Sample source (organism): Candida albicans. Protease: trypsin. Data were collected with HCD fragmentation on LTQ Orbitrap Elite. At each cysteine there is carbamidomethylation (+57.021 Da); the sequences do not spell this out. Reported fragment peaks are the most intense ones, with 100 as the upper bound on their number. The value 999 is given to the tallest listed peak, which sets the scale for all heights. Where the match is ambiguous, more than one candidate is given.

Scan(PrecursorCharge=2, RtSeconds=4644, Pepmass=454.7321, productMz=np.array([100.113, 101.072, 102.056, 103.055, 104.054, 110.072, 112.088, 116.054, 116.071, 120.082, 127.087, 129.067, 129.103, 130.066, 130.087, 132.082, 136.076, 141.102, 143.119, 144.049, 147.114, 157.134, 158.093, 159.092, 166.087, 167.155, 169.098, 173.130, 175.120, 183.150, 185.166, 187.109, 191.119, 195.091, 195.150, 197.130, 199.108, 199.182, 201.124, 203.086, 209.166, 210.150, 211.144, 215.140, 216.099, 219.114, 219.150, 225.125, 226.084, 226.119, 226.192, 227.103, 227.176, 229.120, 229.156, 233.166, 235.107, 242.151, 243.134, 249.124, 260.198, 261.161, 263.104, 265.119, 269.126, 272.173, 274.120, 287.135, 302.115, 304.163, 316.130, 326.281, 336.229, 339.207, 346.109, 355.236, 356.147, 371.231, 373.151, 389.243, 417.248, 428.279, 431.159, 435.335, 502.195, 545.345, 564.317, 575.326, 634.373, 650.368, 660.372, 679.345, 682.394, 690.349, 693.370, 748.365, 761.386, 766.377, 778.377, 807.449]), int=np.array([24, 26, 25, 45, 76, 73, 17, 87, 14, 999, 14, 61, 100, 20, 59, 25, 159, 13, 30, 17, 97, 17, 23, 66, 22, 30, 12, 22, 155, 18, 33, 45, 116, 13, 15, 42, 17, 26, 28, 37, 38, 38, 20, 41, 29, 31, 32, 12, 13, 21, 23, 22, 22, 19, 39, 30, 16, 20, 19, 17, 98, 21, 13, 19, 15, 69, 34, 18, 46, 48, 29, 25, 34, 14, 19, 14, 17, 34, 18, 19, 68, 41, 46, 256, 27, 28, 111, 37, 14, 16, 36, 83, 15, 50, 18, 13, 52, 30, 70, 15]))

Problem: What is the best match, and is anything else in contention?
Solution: FADWELK
Posterior probability: 0.99
Other contenders: none in contention

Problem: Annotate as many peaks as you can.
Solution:
- 102.056: imm(E)
- 120.082: imm(F)
- 129.103: y1-H2O
- 130.087: y1-NH3
- 147.114: y1
- 159.092: imm(W)
- 191.119: a2
- 219.114: b2
- 260.198: y2
- 316.130: b3-H2O
- 371.231: y3-H2O
- 373.151: internal ADW
- 389.243: y3
- 431.159: internal DWE
- 502.195: internal ADWE
- 575.326: y4
- 690.349: y5
- 761.386: y6

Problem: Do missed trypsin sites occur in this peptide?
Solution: Count: 0.

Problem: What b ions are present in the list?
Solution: b2.

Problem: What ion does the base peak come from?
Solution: Peak at m/z 120.082, assigned imm(F): the immonium ion of phenylalanine.